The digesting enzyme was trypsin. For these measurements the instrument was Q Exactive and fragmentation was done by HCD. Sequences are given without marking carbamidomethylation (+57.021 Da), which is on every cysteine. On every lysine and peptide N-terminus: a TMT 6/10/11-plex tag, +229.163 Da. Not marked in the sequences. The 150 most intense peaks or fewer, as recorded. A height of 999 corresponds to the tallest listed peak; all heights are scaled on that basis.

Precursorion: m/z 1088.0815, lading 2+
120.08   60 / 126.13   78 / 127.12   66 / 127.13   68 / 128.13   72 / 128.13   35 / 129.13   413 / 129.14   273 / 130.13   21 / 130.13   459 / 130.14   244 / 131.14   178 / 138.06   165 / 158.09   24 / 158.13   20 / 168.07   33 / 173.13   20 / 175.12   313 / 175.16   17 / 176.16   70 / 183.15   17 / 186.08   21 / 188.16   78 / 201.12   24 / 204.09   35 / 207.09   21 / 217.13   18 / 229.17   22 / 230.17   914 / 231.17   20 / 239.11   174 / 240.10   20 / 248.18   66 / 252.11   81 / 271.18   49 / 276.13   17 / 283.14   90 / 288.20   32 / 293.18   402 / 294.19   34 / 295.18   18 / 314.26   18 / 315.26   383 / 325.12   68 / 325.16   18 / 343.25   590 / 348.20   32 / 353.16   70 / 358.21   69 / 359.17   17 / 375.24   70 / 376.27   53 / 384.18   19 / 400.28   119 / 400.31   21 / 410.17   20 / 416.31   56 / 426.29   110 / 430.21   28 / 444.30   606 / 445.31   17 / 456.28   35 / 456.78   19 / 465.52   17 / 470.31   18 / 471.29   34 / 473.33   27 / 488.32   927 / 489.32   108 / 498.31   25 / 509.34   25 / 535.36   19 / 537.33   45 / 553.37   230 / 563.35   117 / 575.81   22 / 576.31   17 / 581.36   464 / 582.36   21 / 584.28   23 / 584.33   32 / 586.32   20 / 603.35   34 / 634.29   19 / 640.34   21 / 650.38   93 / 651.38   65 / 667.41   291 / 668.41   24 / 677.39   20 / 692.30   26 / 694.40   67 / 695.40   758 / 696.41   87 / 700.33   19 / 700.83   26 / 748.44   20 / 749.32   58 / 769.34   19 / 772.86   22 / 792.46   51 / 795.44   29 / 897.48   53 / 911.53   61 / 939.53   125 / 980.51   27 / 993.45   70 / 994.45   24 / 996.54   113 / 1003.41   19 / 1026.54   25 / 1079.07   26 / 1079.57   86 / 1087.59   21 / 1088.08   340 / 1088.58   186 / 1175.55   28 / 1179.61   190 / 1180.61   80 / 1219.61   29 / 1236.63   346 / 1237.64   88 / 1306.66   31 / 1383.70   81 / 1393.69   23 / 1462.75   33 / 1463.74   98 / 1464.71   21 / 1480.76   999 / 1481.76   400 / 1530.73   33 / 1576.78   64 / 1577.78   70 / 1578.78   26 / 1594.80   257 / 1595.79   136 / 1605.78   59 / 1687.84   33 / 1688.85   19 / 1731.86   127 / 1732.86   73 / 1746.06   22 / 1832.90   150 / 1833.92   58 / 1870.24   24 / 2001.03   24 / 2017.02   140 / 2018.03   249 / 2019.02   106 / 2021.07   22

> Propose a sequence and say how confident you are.
ITHNPFGPGQFFDLSIR
Probability correct: 0.99
Lower-ranked matches: none

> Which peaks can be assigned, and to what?
| m/z | ion |
|---|---|
| 175.12 | y1 |
| 288.20 | y2 |
| 375.24 | y3 |
| 488.32 | y4 |
| 603.35 | y5 |
| 897.48 | y7 |
| 1179.61 | y10 |
| 1236.63 | y11 |
| 1383.70 | y12 |
| 1480.76 | y13 |
| 1594.80 | y14 |
| 1731.86 | y15 |
| 1832.90 | y16 |
| 343.25 | b1 |
| 444.30 | b2 |
| 581.36 | b3 |
| 695.40 | b4 |
| 792.46 | b5 |
| 939.53 | b6 |
| 996.54 | b7 |
| 575.81 | b9++ |
| 1687.84 | b13 |
| 2001.03 | b16 |
| 158.09 | y1-NH3 |
| 271.18 | y2-NH3 |
| 358.21 | y3-NH3 |
| 470.31 | y4-H2O |
| 471.29 | y4-NH3 |
| 586.32 | y5-NH3 |
| 1219.61 | y11-NH3 |
| 1462.75 | y13-H2O |
| 1463.74 | y13-NH3 |
| 1576.78 | y14-H2O |
| 1577.78 | y14-NH3 |
| 426.29 | b2-H2O |
| 563.35 | b3-H2O |
| 677.39 | b4-H2O |
| 315.26 | a1 |
| 416.31 | a2 |
| 553.37 | a3 |
| 667.41 | a4 |
| 911.53 | a6 |
| 1079.07 | precursor-H2O++ |
| 1079.57 | precursor-NH3++ |
| 1088.08 | precursor++ |
| 173.13 | int(LS-CO) |
| 201.12 | int(LS) |
| 239.11 | int(TH) |
| 252.11 | int(HN) |
| 276.13 | int(QF) |
| 283.14 | int(PGQ) |
| 353.16 | int(THN) |
| 359.17 | int(NPF) |
| 410.17 | int(FFD) |
| 430.21 | int(PGQF) |
| 584.28 | int(PFGPGQ) |
| 692.30 | int(PGQFFD) |
| 120.08 | imm F |
| 230.17 | tag ion |
| 126.13 | tag reporter |
| 127.12 | tag reporter |
| 127.13 | tag reporter |
| 128.13 | tag reporter |
| 128.13 | tag reporter |
| 129.13 | tag reporter |
| 129.14 | tag reporter |
| 130.13 | tag reporter |
| 130.13 | tag reporter |
| 130.14 | tag reporter |
| 131.14 | tag reporter |
| 231.17 | tag ion isotope |
| 445.31 | b2 isotope |
| 489.32 | y4 isotope |
| 576.31 | b9++ isotope |
| 582.36 | b3 isotope |
| 668.41 | a4 isotope |
| 696.41 | b4 isotope |
| 1088.58 | precursor++ isotope |
| 1180.61 | y10 isotope |
| 1237.64 | y11 isotope |
| 1481.76 | y13 isotope |
| 1578.78 | y14-NH3 isotope |
| 1688.85 | b13 isotope |
| 1732.86 | y15 isotope |
| 1833.92 | y16 isotope |